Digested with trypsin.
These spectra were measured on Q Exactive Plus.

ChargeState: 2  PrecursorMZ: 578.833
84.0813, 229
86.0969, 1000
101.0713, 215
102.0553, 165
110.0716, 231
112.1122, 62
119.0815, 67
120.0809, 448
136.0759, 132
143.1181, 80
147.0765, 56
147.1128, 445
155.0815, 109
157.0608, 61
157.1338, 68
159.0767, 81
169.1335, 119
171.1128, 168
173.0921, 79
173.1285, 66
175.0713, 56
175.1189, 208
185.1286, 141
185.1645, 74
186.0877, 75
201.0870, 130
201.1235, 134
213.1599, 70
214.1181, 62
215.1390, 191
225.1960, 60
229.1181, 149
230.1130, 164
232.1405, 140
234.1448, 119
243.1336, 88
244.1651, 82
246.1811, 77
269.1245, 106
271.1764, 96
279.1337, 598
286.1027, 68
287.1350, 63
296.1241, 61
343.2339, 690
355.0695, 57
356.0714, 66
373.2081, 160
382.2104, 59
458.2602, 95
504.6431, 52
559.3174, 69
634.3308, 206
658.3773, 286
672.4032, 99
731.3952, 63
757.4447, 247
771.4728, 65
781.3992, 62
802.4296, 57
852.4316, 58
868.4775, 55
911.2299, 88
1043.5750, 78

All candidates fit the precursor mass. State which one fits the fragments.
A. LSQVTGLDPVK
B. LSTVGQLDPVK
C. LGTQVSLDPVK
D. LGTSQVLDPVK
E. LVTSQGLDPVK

C, sequence LGTQVSLDPVK.

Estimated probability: 99%
Annotated peaks:
m/z 84.0813: imm K-NH3
m/z 86.0969: imm L/I
m/z 101.0713: imm Q
m/z 143.1181: a2
m/z 147.1128: y1
m/z 171.1128: b2
m/z 244.1651: a3
m/z 246.1811: y2
m/z 269.1245: int GTQ-H2O
m/z 287.1350: int GTQ
m/z 343.2339: y3
m/z 382.2104: b4-H2O
m/z 458.2602: y4
m/z 658.3773: y6
m/z 757.4447: y7
m/z 868.4775: y8-NH3
m/z 1043.5750: y10